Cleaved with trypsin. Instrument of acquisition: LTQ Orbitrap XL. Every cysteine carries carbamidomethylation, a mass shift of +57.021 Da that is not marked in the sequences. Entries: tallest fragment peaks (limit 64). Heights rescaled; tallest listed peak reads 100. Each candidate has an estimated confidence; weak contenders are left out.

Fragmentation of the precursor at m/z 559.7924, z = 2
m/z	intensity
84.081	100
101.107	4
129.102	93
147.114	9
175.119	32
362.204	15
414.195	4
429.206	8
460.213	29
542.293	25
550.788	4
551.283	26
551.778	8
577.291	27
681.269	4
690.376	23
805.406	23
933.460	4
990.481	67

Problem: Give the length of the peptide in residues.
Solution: Number of residues: 10.

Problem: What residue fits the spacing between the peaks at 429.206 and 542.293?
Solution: The gap is 113.087, which matches leucine or isoleucine (L/I), residue mass 113.084.

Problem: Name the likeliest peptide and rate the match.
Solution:
1. KGQDISVSER (0.99)

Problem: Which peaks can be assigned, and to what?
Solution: 84.08 immonium K-NH3 | 101.11 a1 | 175.12 y1 | 414.20 internal GQDI | 429.21 b4 | 542.29 b5 | 550.79 precursor-H2O 2+ | 551.28 precursor-NH3 2+ | 577.29 y5 | 690.38 y6 | 805.41 y7 | 933.46 y8 | 990.48 y9

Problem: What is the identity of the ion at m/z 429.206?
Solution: The identity of the m/z 429.206 peak is b4: the first 4 residues (KGQD), charge 1+.

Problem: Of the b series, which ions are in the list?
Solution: b4 and b5.

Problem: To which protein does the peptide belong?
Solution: Methionine synthase (metH, Q88KB5), residues 1216 to 1225.

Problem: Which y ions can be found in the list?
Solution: y1, y5, y6, y7, y8 and y9.